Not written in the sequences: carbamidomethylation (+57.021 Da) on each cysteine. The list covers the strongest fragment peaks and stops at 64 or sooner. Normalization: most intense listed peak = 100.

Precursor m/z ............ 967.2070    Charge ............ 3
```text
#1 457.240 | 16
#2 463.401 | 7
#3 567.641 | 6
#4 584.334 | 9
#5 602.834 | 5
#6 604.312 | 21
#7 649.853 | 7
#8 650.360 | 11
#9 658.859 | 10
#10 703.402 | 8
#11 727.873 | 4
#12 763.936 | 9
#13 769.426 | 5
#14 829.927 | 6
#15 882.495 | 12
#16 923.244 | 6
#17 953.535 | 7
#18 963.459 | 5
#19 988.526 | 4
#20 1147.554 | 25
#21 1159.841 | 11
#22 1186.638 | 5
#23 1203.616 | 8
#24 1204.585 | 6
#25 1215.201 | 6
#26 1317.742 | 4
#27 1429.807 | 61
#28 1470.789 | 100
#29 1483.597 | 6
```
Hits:
* VVVSGAAGQIAYSLLPLICNGLVFGPQR - 90%
Elemental formula: C132H215N35O36S
Calculated monoisotopic mass: 2898.5790 Da
Precursor mass error: +7.0 ppm
Share of listed intensity explained: 70%
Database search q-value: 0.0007
Fragment ions: y4 at 457.240 | b7 at 584.334 | y5 at 604.312 | y6 at 703.402 | b9 at 769.426 | b10 at 882.495 | b11 at 953.535 | y10 at 1147.554 | b13 at 1203.616 | b15 at 1429.807 | y13 at 1470.789

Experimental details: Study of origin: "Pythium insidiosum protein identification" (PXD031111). Taxon: Pythium sp. PV So7. The study profiles the secreted/extracellular proteome (secretome) of the human and animal pathogenic oomycete Pythium insidiosum, strain Pi-S, a clinical isolate. Cell-free culture filtrates from cultures grown at ambient (25 °C) and body (37 °C) temperature were analysed in duplicate to find temperature-responsive secreted proteins. Sample details: strain: Pi-S; material: cell-free culture filtrate; medium: Sabouraud dextrose broth; time: 7 days; treatment: 25 °C (ambient temperature). Enzyme used for proteolysis: trypsin. Instrument: Bruker Daltonics micrOTOF series.